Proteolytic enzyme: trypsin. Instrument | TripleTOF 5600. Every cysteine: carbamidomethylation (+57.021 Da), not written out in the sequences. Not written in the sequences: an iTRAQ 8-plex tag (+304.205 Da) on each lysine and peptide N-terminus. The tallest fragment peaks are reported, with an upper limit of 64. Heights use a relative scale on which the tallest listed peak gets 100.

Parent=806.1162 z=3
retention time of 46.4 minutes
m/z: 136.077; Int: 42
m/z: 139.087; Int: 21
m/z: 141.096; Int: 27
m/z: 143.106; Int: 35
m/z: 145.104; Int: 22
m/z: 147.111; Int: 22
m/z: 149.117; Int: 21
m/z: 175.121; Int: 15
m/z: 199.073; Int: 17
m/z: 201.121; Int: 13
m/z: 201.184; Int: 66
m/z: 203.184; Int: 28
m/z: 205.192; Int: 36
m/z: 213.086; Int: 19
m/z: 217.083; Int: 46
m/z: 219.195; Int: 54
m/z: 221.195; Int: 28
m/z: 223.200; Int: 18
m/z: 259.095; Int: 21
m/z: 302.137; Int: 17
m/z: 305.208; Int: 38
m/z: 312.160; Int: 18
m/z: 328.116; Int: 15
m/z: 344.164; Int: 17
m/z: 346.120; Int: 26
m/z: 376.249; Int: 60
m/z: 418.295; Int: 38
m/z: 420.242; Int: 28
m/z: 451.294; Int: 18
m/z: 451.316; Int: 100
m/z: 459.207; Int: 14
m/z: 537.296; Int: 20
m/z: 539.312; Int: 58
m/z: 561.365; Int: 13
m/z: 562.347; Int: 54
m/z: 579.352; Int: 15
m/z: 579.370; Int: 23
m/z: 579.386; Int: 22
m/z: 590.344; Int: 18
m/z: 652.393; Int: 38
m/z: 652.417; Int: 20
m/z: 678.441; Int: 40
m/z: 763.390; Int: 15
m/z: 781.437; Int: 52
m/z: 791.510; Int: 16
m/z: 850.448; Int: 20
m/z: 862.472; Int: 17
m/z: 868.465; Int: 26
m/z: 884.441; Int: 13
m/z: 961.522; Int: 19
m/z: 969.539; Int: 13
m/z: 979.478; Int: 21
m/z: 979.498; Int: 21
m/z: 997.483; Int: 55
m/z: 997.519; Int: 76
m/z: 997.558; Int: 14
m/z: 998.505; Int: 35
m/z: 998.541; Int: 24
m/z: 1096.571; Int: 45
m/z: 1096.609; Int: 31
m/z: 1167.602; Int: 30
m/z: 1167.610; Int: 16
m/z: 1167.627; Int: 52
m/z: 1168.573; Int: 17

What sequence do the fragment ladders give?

The precursor at m/z 806.1162, charge 3+, has a neutral mass of 2415.327 Da.

y ladder (C-terminus first), start = water + proton (19.018):
y1 451.316: +432.298 = K(+304.21)
y2 579.370: +128.054 = Q
y3 678.441: +99.071 = V
Remainder from the last y ion to MH+: 1737.89 = unidentified residues

b-ion ladder, read starting at the N-terminus, from a single proton (1.007):
b1 376.249: +375.242 = A with the terminal +304.21
b2 539.312: +163.063 = Y
b3 652.393: +113.081 = L/I
b4 781.437: +129.044 = E
b5 868.465: +87.028 = S
b6 997.519: +129.054 = E
b7 1096.571: +99.052 = V
b8 1167.627: +71.056 = A

Across the two ladders, b 1167.627 to the complement of y 678.441: 571.27 = unidentified residues

Reading, N- to C-terminus: AYLESEVA[571.27 Da]VQK (unresolved stretches are given as masses). L is written for L/I.

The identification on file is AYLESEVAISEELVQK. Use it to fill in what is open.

Gap 571.27 -> ISEEL (571.285)
Peptide mass: 2415.336 Da (calculated).

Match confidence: almost certain, 99%
Marked peaks:
451.316: y1
579.370: y2
678.441: y3
376.249: b1
539.312: b2
652.393: b3
781.437: b4
868.465: b5
997.519: b6
1096.571: b7
1167.627: b8
561.365: y2-H2O
562.347: y2-NH3
850.448: b5-H2O
979.498: b6-H2O
459.207: int(LESE)
136.077: Y immonium